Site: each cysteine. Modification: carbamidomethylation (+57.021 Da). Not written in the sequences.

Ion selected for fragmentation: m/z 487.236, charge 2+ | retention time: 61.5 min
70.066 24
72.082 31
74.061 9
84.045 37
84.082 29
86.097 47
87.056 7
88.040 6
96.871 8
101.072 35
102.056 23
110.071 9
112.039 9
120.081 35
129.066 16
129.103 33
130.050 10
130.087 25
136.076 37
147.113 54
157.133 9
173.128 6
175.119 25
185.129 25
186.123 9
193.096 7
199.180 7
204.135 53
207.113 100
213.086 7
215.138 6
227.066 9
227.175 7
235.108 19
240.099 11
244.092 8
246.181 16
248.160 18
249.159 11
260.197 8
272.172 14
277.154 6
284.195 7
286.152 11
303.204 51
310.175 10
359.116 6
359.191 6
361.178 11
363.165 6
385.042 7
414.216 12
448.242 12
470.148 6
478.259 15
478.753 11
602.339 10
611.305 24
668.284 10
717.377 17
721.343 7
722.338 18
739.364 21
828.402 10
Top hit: SFQYAETK (confidence 0.99)
Elemental formula: C44H64N10O15
Monoisotopic mass: 972.4553 Da
Intensity explained: 48%
Cleavages seen: 5 of 7
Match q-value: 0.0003
Protein: Aromatic amino acid aminotransferase 2 (ARO9, P38840)
Taxon: Saccharomyces cerevisiae
Measured neutral mass: 972.457 Da
Stretches of unproven order: S1-F2, A5-E6
Peaks accounted for: 74.061 imm. T; 84.045 imm. E-H2O; 84.082 imm. K-NH3; 101.072 imm. Q; 102.056 imm. E; 120.081 imm. F; 129.103 y1-H2O; 130.087 y1-NH3; 136.076 imm. Y; 147.113 y1; 207.113 a2; 235.108 b2; 248.160 y2; 359.191 y3-H2O; 361.178 y6-H2O++; 363.165 b3; 448.242 y4; 611.305 y5; 722.338 y6-NH3; 739.364 y6

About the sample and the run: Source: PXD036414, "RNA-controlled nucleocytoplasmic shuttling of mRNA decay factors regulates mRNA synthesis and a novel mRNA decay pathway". The sample material stems from Saccharomyces cerevisiae. Sample details: treatment: anti-FLAG pull-down (bait Xrn1-FLAG); extract: SDS-PAGE in-gel tryptic digest. enzyme=trypsin. Instrument: Q Exactive; fragmentation: HCD.